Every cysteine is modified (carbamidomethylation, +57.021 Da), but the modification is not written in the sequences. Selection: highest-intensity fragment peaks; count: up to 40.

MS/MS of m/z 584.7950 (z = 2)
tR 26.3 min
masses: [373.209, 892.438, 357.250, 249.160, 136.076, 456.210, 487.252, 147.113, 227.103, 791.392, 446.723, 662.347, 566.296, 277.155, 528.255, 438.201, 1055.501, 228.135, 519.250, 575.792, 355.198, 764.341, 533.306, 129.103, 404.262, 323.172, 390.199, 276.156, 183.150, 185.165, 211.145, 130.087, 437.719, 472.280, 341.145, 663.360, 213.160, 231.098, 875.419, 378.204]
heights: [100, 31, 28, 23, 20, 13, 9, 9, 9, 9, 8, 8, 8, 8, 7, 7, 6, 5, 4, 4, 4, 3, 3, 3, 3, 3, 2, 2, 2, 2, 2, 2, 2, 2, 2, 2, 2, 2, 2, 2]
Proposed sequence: LYTEEETRK (high)
PTMs: none | Formula: C50H81N13O19 | Calculated monoisotopic mass: 1167.5772 Da | Precursor error: -1.5 ppm | Explained intensity: 43% | Backbone bonds with an ion: 7 of 8 | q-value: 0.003 | Protein match: Desmoplakin spectrin-like domain-containing protein (LOC107050955, A0A8V0Y0I0) | Location: 1610-1618 | Protein's organism: Gallus gallus | Measured neutral mass: 1167.575 Da
Annotated peaks:
- 892.438: y(7)
- 249.160: a(2)
- 136.076: Y immonium
- 147.113: y(1)
- 791.392: y(6)
- 446.723: y(7)(2+)
- 662.347: y(5)
- 277.155: b(2)
- 528.255: y(8)(2+)
- 1055.501: y(8)
- 519.250: y(8)-H2O(2+)
- 575.792: prec-H2O(2+)
- 533.306: y(4)
- 129.103: y(1)-H2O
- 404.262: y(3)
- 130.087: y(1)-NH3
- 437.719: y(7)-H2O(2+)
- 231.098: int(TE)
- 875.419: y(7)-NH3
- 378.204: b(3)

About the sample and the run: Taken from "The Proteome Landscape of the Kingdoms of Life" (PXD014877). The sample: organism: Gallus gallus; fraction: high-pH fraction 7. The protein sample was treated with trypsin for digestion. MS/MS on Q Exactive, fragmentation by HCD.